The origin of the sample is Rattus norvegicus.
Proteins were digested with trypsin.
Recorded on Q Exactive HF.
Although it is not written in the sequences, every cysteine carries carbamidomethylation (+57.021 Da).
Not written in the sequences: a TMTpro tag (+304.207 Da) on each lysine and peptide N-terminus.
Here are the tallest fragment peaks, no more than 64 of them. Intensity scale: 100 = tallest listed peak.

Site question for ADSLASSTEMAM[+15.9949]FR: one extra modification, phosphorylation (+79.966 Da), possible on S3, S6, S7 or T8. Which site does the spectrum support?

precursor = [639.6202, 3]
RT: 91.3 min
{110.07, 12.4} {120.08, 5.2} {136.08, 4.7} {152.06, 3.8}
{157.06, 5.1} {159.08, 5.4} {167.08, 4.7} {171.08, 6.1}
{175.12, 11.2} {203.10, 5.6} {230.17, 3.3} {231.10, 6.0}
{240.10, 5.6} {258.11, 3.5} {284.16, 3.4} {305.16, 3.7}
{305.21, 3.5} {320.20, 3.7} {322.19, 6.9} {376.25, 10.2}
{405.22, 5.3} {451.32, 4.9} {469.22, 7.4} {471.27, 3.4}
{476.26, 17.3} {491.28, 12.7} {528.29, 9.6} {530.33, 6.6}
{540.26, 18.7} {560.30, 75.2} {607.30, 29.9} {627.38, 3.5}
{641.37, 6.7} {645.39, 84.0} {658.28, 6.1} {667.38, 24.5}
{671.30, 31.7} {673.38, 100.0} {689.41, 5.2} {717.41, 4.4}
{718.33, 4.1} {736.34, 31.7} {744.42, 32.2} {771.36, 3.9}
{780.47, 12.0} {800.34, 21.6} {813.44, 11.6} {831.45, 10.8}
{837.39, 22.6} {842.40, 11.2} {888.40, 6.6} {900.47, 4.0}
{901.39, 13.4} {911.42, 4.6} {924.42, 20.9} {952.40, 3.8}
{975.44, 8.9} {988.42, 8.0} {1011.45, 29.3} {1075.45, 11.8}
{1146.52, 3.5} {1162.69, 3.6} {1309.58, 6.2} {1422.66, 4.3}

Evidence: b3 at 658.28, b5 at 842.40 and y9 at 1075.45. Fits S3. Does not fit S6. The assignment to S3 agrees with b5 at 842.40, y8 at 988.42 and y9 at 1075.45, while the assignment to S7 does not. Take b5 at 842.40, y7 at 901.39 and y9 at 1075.45: this evidence fits S3 and not T8. ADS[+79.9663]LASSTEMAM[+15.9949]FR, modified at S3.

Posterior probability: 99%
Fragment matches: 120.08 immonium F, 159.08 AS internal, 175.12 y1, 203.10 TE-CO internal, 231.10 TE internal, 305.16 y2-NH3, 305.21 tag ion, 322.19 y2, 376.25 b1, 405.22 y3-CH4SO, 469.22 y3, 476.26 y4-CH4SO, 491.28 b2, 540.26 y4, 560.30 b3-H3PO4, 607.30 y5-CH4SO, 658.28 b3, 671.30 y5, 673.38 b4-H3PO4, 736.34 y6-CH4SO, 744.42 b5-H3PO4, 771.36 b4, 800.34 y6, 831.45 b6-H3PO4, 837.39 y7-CH4SO, 842.40 b5, 901.39 y7, 911.42 b6-H2O, 924.42 y8-CH4SO, 988.42 y8, 1011.45 y9-CH4SO, 1075.45 y9